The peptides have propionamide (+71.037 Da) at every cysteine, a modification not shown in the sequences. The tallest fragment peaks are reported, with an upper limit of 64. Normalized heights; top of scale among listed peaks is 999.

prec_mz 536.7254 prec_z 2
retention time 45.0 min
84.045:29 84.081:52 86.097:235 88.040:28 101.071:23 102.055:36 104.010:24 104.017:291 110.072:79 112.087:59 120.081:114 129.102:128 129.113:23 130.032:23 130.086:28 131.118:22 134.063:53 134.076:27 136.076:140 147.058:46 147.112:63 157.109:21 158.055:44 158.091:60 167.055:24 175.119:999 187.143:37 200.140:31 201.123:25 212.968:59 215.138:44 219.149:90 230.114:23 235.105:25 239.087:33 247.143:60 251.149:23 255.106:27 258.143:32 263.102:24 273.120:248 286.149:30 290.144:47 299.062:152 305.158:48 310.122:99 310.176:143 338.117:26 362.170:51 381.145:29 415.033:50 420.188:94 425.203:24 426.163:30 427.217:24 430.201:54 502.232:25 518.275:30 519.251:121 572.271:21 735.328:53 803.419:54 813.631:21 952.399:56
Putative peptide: CYYFDYK
Match confidence: probable, 95%
PTMs: only the fixed ones; Elemental formula: C52H65N9O14S; Cleavages seen: 5 of 6; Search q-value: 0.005; Source protein: 26S proteasome non-ATPase regulatory subunit 8 (PSMD8, Q3SYT7); Residues: 110-116; Taxon: Bos taurus; Order not fixed by the main ion series: C1-Y2
Annotated peaks: 147.112 y(1), 310.176 y(2), 425.203 y(3), 572.271 y(4), 735.328 y(5), 338.117 b(2), 129.102 y(1)-H2O, 130.086 y(1)-NH3, 147.058 a(1), 310.122 a(2), 84.081 Imm-K-NH3, 88.040 Imm-D, 120.081 Imm-F, 136.076 Imm-Y

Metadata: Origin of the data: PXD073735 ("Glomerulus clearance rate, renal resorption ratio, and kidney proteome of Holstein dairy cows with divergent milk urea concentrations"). Derived from Bos taurus. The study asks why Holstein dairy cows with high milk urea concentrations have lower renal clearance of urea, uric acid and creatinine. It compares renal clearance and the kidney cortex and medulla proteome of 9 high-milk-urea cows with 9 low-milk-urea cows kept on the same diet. Recorded for this sample: strain: German Holstein; material: kidney cortex and medulla; medium: total mixed ration, 15% crude protein. Protein cleavage by trypsin. The experiment used Q Exactive HF as its mass spectrometer.